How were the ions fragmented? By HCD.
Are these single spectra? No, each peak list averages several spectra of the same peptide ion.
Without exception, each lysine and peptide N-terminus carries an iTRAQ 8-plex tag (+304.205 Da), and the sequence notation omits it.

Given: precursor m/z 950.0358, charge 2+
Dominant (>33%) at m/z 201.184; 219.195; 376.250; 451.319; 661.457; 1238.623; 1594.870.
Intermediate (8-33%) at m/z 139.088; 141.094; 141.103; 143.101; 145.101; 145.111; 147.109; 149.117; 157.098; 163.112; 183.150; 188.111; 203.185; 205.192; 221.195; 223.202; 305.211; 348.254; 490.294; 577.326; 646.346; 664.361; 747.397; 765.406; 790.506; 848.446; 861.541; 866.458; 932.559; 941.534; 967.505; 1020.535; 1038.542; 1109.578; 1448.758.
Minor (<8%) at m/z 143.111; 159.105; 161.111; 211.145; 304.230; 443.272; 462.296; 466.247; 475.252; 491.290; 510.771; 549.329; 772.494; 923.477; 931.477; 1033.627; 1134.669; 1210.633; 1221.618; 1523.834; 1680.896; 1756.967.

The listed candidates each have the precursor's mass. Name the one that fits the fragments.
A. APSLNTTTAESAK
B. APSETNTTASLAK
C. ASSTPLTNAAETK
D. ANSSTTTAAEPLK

Option: D; peptide: ANSSTTTAAEPLK. Match counts for b and y ions: 4 for A, 4 for B, 5 for C and 18 for D.

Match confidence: 0.99
Peak identities:
y1: 451.319
y3: 661.457
y4: 790.506
y5: 861.541
y7: 1033.627
y8: 1134.669
y12: 1523.834
b1: 376.250
b2: 490.294
b3: 577.326
b4: 664.361
b5: 765.406
b6: 866.458
b7: 967.505
b8: 1038.542
b9: 1109.578
b10: 1238.623
b12: 1448.758
y4-H2O: 772.494
b4-H2O: 646.346
b5-H2O: 747.397
b6-H2O: 848.446
b8-H2O: 1020.535
a1: 348.254
a2: 462.296
a3: 549.329
a10: 1210.633
precursor-NH3++: 941.534
int. PL-CO: 183.150
int. PL: 211.145
intact tag: 305.211
b2 iso1: 491.290